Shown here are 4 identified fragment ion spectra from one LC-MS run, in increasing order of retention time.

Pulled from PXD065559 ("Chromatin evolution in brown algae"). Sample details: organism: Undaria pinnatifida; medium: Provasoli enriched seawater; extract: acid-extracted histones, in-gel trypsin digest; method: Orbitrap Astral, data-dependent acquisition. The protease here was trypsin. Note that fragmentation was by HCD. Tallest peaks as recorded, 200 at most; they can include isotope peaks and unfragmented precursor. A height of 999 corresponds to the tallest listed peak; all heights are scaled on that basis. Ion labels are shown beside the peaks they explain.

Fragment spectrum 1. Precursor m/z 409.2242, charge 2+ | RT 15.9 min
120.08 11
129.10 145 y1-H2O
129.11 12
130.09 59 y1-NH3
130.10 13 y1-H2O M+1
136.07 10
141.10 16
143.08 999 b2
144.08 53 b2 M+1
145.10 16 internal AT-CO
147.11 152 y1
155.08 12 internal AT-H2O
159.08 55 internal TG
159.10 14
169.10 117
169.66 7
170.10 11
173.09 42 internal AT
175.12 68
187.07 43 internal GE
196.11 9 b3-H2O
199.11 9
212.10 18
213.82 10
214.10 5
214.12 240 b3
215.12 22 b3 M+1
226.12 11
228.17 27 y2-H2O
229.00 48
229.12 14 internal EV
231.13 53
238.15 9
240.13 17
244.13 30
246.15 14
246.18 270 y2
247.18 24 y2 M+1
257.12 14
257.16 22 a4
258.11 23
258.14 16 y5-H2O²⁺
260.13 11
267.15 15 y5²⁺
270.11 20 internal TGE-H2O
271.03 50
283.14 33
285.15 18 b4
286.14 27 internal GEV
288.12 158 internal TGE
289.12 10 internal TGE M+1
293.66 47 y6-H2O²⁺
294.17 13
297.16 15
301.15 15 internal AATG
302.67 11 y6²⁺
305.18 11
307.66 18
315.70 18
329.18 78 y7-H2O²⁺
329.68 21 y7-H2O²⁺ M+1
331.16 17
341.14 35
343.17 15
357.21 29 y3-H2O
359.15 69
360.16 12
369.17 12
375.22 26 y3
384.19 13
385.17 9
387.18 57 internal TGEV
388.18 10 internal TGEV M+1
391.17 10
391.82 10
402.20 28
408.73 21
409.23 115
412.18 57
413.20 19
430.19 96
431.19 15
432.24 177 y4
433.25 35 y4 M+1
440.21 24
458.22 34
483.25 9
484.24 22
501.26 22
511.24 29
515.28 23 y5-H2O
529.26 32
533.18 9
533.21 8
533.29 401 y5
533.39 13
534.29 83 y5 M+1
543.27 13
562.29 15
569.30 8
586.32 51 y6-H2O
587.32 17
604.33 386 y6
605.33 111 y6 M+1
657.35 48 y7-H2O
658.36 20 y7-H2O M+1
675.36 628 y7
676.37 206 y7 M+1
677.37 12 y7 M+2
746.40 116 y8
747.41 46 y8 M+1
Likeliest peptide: AAAATGEVK
Match confidence: 99%

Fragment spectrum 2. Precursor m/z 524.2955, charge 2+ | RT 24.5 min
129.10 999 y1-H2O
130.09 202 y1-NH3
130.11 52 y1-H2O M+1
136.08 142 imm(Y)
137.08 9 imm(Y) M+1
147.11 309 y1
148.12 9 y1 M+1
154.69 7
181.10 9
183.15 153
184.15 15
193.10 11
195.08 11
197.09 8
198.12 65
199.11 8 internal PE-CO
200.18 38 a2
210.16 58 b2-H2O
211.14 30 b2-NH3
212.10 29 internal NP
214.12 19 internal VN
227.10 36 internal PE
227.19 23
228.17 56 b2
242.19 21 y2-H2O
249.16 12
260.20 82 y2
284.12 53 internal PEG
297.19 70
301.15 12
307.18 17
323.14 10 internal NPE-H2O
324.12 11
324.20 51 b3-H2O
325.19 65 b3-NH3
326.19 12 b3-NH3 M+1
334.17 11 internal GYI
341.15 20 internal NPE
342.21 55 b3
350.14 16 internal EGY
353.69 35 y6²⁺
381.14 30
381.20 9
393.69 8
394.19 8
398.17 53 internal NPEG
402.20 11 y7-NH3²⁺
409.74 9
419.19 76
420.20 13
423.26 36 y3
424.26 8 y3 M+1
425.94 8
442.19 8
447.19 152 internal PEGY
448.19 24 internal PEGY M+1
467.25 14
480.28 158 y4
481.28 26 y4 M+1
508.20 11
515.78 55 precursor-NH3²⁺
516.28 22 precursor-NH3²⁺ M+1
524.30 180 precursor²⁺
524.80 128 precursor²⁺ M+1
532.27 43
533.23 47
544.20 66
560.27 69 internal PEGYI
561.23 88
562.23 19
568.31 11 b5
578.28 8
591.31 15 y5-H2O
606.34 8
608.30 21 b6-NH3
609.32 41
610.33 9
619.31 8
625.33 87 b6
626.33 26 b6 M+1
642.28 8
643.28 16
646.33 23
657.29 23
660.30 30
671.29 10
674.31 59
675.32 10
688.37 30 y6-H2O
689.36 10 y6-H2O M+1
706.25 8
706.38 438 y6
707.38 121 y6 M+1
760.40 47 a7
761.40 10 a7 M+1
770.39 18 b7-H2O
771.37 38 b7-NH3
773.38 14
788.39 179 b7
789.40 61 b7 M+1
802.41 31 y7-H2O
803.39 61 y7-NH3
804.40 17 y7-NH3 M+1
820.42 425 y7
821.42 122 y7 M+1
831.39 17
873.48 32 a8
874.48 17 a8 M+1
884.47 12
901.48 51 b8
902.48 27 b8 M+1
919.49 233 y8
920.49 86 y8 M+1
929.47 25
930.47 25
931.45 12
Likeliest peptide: KVNPEGYIK
Match confidence: 99%

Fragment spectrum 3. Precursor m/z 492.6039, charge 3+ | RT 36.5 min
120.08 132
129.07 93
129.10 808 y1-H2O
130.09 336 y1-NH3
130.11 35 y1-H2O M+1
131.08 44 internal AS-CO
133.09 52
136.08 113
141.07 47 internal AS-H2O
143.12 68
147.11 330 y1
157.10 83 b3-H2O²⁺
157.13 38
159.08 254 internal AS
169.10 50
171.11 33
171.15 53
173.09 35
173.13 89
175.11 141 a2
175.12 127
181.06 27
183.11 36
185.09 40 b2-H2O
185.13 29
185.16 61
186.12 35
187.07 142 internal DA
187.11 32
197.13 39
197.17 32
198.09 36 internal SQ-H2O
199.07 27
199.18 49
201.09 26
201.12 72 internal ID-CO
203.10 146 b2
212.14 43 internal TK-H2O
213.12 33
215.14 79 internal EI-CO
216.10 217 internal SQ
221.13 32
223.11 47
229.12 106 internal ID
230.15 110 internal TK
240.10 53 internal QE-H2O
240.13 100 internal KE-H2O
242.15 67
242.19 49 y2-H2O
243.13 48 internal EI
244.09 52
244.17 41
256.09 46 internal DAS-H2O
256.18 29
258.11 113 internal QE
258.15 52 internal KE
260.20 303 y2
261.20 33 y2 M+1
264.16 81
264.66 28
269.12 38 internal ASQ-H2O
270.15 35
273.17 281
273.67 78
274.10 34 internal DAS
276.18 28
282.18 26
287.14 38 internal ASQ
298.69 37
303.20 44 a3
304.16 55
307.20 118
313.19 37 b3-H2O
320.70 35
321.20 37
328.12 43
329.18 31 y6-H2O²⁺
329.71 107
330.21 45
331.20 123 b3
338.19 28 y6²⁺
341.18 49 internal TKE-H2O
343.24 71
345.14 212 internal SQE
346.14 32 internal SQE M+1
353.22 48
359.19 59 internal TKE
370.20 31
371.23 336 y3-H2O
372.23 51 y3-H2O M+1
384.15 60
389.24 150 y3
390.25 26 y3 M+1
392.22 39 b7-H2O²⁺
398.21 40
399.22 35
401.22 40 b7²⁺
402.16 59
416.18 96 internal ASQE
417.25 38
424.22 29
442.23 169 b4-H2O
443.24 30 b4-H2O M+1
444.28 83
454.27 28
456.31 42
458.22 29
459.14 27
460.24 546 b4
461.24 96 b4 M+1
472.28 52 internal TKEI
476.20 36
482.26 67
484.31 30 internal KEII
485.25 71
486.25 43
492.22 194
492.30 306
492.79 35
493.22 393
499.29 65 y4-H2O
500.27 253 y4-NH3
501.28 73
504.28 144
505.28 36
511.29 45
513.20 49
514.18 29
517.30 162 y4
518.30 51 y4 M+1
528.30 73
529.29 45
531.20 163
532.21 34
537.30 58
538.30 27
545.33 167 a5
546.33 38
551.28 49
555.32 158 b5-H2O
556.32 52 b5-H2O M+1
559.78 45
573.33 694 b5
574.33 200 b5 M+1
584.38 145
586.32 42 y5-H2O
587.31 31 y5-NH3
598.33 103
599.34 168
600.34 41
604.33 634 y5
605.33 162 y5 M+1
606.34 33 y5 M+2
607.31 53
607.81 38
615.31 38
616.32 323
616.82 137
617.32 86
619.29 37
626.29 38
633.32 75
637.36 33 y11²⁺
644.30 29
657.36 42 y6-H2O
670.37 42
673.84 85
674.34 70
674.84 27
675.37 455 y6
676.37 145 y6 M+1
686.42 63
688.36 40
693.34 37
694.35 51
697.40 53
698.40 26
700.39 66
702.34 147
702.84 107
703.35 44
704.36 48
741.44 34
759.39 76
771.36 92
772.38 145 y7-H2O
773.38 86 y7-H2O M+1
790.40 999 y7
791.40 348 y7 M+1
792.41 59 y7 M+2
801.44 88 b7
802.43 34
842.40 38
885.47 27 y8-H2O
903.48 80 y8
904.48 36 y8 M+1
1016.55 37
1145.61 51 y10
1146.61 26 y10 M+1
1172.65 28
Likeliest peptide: TTKEIIDASQELK
Match confidence: 99%

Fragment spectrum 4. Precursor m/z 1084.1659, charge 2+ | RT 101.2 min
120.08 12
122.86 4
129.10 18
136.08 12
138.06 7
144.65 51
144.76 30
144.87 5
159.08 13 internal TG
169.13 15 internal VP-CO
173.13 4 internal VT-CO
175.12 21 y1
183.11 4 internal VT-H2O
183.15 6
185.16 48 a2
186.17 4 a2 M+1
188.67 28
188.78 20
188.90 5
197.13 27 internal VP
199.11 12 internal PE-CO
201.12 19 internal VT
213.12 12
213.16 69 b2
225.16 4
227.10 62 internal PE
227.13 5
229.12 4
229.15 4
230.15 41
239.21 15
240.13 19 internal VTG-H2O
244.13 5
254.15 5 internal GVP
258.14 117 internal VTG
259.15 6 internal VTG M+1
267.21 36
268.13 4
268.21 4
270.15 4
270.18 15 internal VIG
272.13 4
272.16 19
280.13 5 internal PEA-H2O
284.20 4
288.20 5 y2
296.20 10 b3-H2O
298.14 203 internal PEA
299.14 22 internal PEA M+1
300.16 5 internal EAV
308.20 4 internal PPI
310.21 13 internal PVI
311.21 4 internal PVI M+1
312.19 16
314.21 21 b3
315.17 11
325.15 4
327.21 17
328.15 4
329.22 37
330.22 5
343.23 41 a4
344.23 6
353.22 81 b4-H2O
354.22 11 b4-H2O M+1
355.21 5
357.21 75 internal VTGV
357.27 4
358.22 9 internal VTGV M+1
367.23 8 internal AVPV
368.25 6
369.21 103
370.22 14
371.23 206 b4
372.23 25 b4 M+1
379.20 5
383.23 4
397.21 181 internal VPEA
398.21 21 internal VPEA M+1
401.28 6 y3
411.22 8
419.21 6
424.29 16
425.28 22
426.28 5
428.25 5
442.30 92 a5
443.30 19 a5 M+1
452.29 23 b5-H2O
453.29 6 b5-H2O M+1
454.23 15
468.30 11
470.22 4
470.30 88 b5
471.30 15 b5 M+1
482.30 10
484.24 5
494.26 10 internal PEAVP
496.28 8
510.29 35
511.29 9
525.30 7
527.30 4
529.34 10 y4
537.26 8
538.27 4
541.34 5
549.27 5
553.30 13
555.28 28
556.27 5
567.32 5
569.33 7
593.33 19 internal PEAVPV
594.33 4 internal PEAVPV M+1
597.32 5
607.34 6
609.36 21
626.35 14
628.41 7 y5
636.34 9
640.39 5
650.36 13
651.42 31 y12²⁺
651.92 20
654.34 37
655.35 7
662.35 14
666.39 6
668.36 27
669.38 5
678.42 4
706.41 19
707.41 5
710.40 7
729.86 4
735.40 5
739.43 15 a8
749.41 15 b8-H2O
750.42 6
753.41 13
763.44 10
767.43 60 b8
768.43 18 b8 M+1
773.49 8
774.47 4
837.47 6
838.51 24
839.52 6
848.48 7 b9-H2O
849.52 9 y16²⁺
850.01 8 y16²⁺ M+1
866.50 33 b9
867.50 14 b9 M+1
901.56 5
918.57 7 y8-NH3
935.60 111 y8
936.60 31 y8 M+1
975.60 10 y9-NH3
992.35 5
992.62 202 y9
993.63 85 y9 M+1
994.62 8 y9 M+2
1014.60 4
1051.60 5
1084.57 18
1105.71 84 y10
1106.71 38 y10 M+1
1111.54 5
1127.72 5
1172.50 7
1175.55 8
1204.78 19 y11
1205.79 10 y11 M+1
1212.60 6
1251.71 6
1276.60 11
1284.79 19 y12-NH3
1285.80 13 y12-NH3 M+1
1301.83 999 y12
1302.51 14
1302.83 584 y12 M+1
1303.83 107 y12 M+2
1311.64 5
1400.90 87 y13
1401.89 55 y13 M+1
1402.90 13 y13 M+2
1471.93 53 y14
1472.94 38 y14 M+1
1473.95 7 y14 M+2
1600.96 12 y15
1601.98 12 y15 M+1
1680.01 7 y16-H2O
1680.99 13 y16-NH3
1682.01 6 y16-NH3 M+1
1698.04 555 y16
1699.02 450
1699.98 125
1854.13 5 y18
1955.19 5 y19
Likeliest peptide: IVTGVPEAVPVIGPPIVQLLR
Match confidence: 99%